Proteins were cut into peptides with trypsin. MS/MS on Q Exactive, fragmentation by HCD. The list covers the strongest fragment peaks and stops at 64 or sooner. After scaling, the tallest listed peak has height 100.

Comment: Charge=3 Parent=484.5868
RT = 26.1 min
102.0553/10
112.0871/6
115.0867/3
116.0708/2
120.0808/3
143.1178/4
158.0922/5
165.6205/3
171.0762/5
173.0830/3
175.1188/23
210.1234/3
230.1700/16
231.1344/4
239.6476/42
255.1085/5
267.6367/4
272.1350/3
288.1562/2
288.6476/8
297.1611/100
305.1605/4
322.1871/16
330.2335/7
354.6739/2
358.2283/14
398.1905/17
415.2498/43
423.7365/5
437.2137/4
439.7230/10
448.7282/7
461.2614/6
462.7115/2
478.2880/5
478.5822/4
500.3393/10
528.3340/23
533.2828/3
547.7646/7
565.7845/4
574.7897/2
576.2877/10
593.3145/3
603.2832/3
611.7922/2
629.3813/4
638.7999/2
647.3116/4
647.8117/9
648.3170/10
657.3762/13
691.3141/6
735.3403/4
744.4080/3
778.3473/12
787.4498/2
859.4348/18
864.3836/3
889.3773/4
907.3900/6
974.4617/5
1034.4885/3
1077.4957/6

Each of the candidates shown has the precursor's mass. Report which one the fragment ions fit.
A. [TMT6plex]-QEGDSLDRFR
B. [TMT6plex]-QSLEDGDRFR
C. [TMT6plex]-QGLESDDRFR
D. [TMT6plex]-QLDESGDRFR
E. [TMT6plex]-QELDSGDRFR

Chosen: C ([TMT6plex]-QGLESDDRFR). Count the b and y ions that match: 11 for A, 11 for B, 18 for C, 11 for D and 11 for E.

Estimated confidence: near certain
Peak labels: 297.1611 is y4++, 415.2498 is b2, 239.6476 is y3++, 175.1188 is y1, 528.3340 is b3, 859.4348 is b6, 398.1905 is y6++, 322.1871 is y2, 230.1700 is intact tag, 358.2283 is b1, 657.3762 is b4, 778.3473 is y6-NH3, 500.3393 is a3, 576.2877 is y4-NH3, 102.0553 is imm(E), 288.6476 is y4-NH3++, 547.7646 is y9++, 330.2335 is a1, 112.0871 is imm(R-NH3), 907.3900 is y7-NH3, 461.2614 is y3-NH3, 1077.4957 is y9-NH3, 691.3141 is y5-NH3, 974.4617 is b7, 478.2880 is y3, 158.0922 is y1-NH3, 565.7845 is b8++, 629.3813 is a4, 305.1605 is y2-NH3, 478.5822 is p-H2O+++, 231.1344 is y3-NH3++, 272.1350 is internal DR, 120.0808 is imm(F), 744.4080 is b5, 593.3145 is y4, 288.1562 is y4-H2O++, 354.6739 is y5++, 462.7115 is y7++